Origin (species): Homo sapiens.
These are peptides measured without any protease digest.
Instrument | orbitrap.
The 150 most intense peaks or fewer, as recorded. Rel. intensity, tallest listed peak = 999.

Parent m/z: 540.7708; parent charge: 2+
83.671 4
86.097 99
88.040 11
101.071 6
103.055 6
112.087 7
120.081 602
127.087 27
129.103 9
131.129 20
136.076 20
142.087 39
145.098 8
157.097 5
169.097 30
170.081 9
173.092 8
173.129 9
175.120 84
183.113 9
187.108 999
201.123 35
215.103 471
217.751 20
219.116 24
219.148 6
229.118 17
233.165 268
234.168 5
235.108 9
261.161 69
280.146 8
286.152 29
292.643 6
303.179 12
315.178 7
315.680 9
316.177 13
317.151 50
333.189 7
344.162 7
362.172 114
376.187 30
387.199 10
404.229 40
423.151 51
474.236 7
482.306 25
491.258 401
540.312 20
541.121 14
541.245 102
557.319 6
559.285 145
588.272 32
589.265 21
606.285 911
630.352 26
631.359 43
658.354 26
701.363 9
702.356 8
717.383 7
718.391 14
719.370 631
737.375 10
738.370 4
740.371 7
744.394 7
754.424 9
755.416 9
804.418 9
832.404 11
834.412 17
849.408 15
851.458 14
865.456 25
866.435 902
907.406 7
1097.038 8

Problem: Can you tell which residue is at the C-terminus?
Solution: Arginine, written R.

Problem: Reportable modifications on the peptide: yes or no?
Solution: No, none.

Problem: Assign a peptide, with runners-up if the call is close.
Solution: DVFLDSTQR (prob. 99%)

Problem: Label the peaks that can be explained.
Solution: 175.120 [y1], 303.179 [y2], 404.229 [y3], 491.258 [y4], 606.285 [y5], 719.370 [y6], 866.435 [y7], 215.103 [b2], 362.172 [b3], 286.152 [y2-NH3], 387.199 [y3-NH3], 474.236 [y4-NH3], 588.272 [y5-H2O], 589.265 [y5-NH3], 701.363 [y6-H2O], 849.408 [y7-NH3], 344.162 [b3-H2O], 88.040 [a1], 187.108 [a2], 201.123 [internal LD-CO], 229.118 [internal LD], 233.165 [internal FL-CO], 261.161 [internal FL], 376.187 [internal FLD], 86.097 [L/I immonium], 101.071 [Q immonium], 112.087 [R-NH3 immonium], 120.081 [F immonium], 234.168 [internal FL-CO 13C]

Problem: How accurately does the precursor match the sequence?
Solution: Theoretical m/z = 540.7696, thus error = +2.1 ppm.

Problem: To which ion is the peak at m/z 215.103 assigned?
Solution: The peak at m/z 215.103 is b2: the first 2 residues (DV), charge 1+.

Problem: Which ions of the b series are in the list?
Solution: b2 and b3.

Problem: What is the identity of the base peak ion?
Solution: The ion a2 gives the peak at m/z 187.108; it corresponds to the first 2 residues (DV), charge 1+, minus CO.